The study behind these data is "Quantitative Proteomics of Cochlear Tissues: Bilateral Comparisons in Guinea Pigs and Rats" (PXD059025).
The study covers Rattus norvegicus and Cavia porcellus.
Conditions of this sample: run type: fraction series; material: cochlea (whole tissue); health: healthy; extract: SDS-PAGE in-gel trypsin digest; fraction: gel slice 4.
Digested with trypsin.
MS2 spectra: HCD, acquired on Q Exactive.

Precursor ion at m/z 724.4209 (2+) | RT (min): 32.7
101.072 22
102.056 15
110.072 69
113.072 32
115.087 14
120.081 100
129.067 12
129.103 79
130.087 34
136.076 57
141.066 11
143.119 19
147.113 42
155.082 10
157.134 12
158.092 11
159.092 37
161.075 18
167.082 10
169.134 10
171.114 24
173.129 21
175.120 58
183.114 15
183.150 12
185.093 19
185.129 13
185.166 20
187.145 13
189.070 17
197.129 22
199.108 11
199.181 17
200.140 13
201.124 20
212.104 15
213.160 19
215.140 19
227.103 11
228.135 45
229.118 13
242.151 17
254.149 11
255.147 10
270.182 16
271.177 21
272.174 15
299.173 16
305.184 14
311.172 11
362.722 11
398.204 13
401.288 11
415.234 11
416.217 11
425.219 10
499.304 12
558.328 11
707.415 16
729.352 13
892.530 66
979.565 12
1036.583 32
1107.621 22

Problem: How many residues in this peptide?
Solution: The peptide is 15 residues long.

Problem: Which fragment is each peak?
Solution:
- 102.056: Imm-E
- 158.092: y1-NH3
- 175.120: y1
- 200.140: a3
- 228.135: b3
- 242.151: internal IAG
- 271.177: y2-NH3
- 401.288: y3
- 707.415: y6-NH3
- 892.530: y8
- 979.565: y9
- 1036.583: y10
- 1107.621: y11

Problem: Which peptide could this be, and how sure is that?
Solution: GGLIAGSPAPPELIR
Probability correct: 99%

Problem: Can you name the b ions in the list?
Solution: b3.